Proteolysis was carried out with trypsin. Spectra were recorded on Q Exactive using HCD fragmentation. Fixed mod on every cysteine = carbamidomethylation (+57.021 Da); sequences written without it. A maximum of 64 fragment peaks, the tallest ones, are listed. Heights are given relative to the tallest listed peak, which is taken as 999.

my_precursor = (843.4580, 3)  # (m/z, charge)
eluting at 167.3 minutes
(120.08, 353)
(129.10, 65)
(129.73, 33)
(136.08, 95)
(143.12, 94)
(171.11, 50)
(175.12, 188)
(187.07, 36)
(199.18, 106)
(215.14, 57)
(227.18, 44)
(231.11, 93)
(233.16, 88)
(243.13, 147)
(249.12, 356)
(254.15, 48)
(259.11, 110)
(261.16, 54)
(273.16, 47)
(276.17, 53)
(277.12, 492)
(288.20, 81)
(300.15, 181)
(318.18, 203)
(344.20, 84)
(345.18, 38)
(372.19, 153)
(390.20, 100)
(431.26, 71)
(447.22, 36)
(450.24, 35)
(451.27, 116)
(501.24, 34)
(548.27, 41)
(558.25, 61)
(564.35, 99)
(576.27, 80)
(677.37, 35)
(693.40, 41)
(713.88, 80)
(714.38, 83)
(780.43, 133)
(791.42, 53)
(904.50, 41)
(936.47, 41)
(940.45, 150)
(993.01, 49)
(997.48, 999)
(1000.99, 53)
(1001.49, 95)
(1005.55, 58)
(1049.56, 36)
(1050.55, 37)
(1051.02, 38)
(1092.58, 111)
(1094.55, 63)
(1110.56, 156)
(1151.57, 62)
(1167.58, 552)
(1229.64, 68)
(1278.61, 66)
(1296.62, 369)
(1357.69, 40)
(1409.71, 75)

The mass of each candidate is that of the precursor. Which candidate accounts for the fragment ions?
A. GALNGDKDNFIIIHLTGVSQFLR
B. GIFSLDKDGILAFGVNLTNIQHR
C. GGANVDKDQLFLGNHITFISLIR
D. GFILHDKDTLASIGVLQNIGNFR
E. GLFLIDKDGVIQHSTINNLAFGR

The answer is E, GLFLIDKDGVIQHSTINNLAFGR.

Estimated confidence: 99%
Assignments: imm(F) 120.08 | a2 143.12 | b2 171.11 | y1 175.12 | b3 318.18 | b4 431.26 | y4 450.24 | y6 677.37 | y7 791.42 | y8 904.50 | y18++ 993.01 | y9 1005.55 | y19++ 1049.56 | y10 1092.58 | y11 1229.64 | y12 1357.69